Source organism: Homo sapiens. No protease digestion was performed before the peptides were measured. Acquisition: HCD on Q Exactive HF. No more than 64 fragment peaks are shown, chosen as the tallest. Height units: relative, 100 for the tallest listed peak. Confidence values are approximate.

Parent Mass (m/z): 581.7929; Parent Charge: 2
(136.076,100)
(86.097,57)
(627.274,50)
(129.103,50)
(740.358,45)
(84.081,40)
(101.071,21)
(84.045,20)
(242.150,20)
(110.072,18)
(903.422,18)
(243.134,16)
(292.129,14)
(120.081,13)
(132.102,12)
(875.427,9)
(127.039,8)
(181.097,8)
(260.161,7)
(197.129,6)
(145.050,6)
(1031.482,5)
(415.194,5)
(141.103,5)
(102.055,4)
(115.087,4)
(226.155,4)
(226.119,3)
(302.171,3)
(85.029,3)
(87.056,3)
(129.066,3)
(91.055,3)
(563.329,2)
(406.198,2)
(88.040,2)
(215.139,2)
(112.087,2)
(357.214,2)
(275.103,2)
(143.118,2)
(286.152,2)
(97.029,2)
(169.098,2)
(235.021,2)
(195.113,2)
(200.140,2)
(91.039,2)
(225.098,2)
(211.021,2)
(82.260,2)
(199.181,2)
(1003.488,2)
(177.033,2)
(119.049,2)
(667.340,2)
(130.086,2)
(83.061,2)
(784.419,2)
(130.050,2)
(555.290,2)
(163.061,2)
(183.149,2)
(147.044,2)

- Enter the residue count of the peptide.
  9 residues.

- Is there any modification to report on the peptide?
  Modifications to report: none.

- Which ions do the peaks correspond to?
  y1+ at 132.102; y2+ at 260.161; b2+ at 286.152; b3+ at 415.194; b5+ at 627.274; b6+ at 740.358; b7+ at 903.422; b8+ at 1031.482; y2-H2O+ at 242.150; y2-NH3+ at 243.134; y3-NH3+ at 406.198; a7+ at 875.427; a8+ at 1003.488; internal YQ at 292.129; imm E-H2O at 84.045; imm L/I at 86.097; imm D at 88.040; imm Q at 101.071; imm E at 102.055; imm R-NH3 at 112.087; imm Y at 136.076

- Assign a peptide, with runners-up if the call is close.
  REEPDIYQI
Conf.: high, 99%

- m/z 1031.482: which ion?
  The ion observed at m/z 1031.482 is b8+. It represents the first 8 residues (REEPDIYQ), charge 1+.

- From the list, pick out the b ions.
  b2, b3, b5, b6, b7 and b8.

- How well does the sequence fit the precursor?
  With a calculated m/z of 581.7906, the error comes to +4.0 ppm.

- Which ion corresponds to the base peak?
  The ion at m/z 136.076 is imm Y, corresponding to the immonium ion of tyrosine.